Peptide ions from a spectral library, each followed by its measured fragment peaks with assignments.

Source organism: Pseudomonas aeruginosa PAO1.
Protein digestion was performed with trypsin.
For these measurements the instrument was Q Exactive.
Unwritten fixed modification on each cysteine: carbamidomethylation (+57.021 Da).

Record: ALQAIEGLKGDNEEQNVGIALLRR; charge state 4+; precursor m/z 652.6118
182.092	6	?
185.128	40	b2
200.103	15	internal-QA
210.025	7	?
215.139	3	internal-IE-CO
242.150	10	internal-LQ
243.133	6	internal-IE
268.165	6	?
296.159	10	b3-NH3
300.155	8	internal-IEG
313.186	37	b3
341.182	7	?
356.228	3	a4
371.192	7	internal-AIEG
384.224	19	b4
399.768	7	y7 2+
424.218	6	?
449.301	4	y8 2+
482.222	6	?
506.326	5	y9 2+
569.375	4	?
570.353	19	y10 2+
597.822	7	?
602.076	33	?
602.328	39	?
604.663	18	y16 3+
634.875	14	y11 2+
635.869	2	?
638.316	2	?
642.356	5	y17 3+
655.687	9	?
661.363	35	y18 3+
692.700	7	?
698.375	33	?
704.376	57	y19 3+
742.071	47	y20 3+
751.396	6	?
756.415	23	y13 2+
759.745	2	?
760.083	5	?
765.751	96	y21 3+
781.506	6	y7-NH3
796.763	7	?
802.436	28	?
802.763	100	?
808.437	36	y22 3+
813.936	10	y14 2+
814.427	10	?
826.379	4	?
834.445	4	?
842.440	82	y15 2+
897.974	6	y16-NH3 2+
906.488	41	y16 2+
913.491	5	?
914.485	5	?
963.033	7	y17 2+
983.023	6	y18-NH3 2+
991.540	28	y18 2+
1002.489	4	?
1047.066	4	y19-H2O 2+
1047.555	7	y19-NH3 2+
1056.069	19	y19 2+
1061.566	4	?
1112.597	8	y20 2+
How sure: firm

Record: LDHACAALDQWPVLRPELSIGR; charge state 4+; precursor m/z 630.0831
175.119	4	y1
178.053	2	?
185.128	2	internal-AL
197.128	1	internal-PV
210.024	10	?
229.118	4	b2
232.140	1	y2
244.092	3	internal-DQ
244.164	7	?
260.105	2	?
412.918	8	y11 3+
437.213	2	b4
458.234	3	?
469.269	1	?
484.221	3	b9 2+
502.250	1	?
520.813	7	y9 2+
545.342	1	y5
570.348	8	y10 2+
597.245	1	b5
610.365	2	y11-NH3 2+
618.873	100	y11 2+
626.235	1	?
668.279	5	b6
701.382	6	?
711.323	1	a7
711.914	14	y12 2+
739.318	17	b7
767.427	5	y13-NH3 2+
771.433	5	y7
772.422	9	?
775.944	6	y13 2+
833.457	6	y14 2+
852.401	6	b8
890.000	2	y15 2+
967.425	7	b9
981.546	1	?
984.458	3	?
1000.629	1	?
1002.494	4	?
1003.495	5	?
1023.599	1	y9-NH3
1095.486	14	b10
How sure: firm

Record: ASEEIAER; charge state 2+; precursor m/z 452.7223
70.066	9	?
72.082	16	?
83.061	21	?
84.045	14	immonium E-H2O
84.081	16	?
86.097	76	immonium L/I
102.055	53	immonium E
110.072	16	?
113.071	12	?
129.102	38	?
130.050	4	?
130.087	12	?
131.082	54	a2
141.066	23	b2-H2O
147.113	19	?
158.092	4	y1-NH3
159.076	53	b2
166.061	11	?
175.119	54	y1
189.087	20	internal-SE-CO
195.077	4	?
199.072	11	internal-SE-H2O
201.087	4	internal-AE
203.060	4	?
210.025	18	?
213.087	9	?
217.083	22	internal-SE
223.156	11	?
231.098	13	internal-EE-CO
234.125	6	?
241.081	17	internal-EE-H2O
244.645	9	y4 2+
251.150	28	?
257.654	4	?
259.093	24	internal-EE
270.108	27	b3-H2O
274.188	21	?
283.140	4	?
288.119	5	b3
304.161	20	y2
322.707	4	?
323.211	21	?
346.124	9	internal-SEE
348.690	4	?
354.167	11	?
375.198	100	y3
378.722	8	?
399.148	4	b4-H2O
399.193	4	?
403.229	12	?
411.234	4	?
417.162	11	b4
443.247	52	?
488.283	69	y4
531.328	12	?
532.326	14	?
599.313	10	y5-H2O
617.325	59	y5
645.409	8	?
654.392	17	?
658.321	4	?
728.361	5	y6-H2O
746.370	33	y6
833.397	5	y7
How sure: firm

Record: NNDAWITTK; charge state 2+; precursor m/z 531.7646
84.081	11	immonium K-NH3
86.097	21	immonium L/I
87.056	58	a1
88.040	62	immonium D
98.024	5	?
129.102	21	y1-H2O
130.065	8	?
130.086	11	y1-NH3
142.061	6	?
147.113	32	y1
159.091	40	immonium W
159.112	9	?
167.045	8	?
170.057	6	?
184.072	42	?
189.123	8	?
195.040	24	?
197.128	10	internal-IT-H2O
201.098	9	a2
210.025	7	?
212.066	47	b2-NH3
215.139	7	internal-IT
229.093	39	b2
230.077	8	internal-ND
230.149	9	y2-H2O
248.160	37	y2
258.124	10	internal-AW
268.057	7	?
268.165	8	?
272.173	9	?
288.203	7	?
294.987	8	?
301.114	6	internal-NDA
309.082	7	?
310.066	40	?
311.098	6	?
317.181	14	?
327.093	30	b3-NH3
331.197	5	y3-H2O
344.119	20	b3
349.207	100	y3
353.109	9	?
370.136	13	?
373.150	15	internal-DAW
381.104	8	?
398.130	13	b4-NH3
415.156	8	b4
428.263	7	?
444.281	9	y4-H2O
457.715	6	?
462.292	69	y4
497.176	7	?
505.732	5	?
514.739	12	?
525.174	6	?
539.189	13	?
567.183	6	?
648.372	65	y5
719.409	54	y6
834.435	45	y7
931.445	6	y8-NH3
941.432	9	?
948.480	8	y8
958.464	15	?
How sure: firm

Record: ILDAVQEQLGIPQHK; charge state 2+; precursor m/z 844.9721
120.081	3	?
129.102	6	y1-H2O
136.076	3	?
175.119	5	?
185.164	7	?
199.181	12	a2
210.025	13	?
213.160	4	?
227.176	4	b2
243.110	4	?
266.160	5	y2-H2O
284.171	14	y2
286.138	6	internal-DAV
299.170	4	internal-AVQ
300.156	13	internal-LDA
342.202	18	b3
375.713	4	?
399.224	17	internal-LDAV
413.239	15	b4
509.283	100	y4
512.310	7	b5
556.279	4	?
679.388	23	y6
792.473	13	y7
836.434	6	?
920.527	4	y8
1031.548	5	?
1049.576	17	y9
1067.566	5	b10
1159.615	6	y10-H2O
1160.610	17	y10-NH3
1161.629	6	?
1177.631	21	y10
1182.684	5	?
1276.711	8	y11
1347.709	5	?
1462.767	5	y13
How sure: firm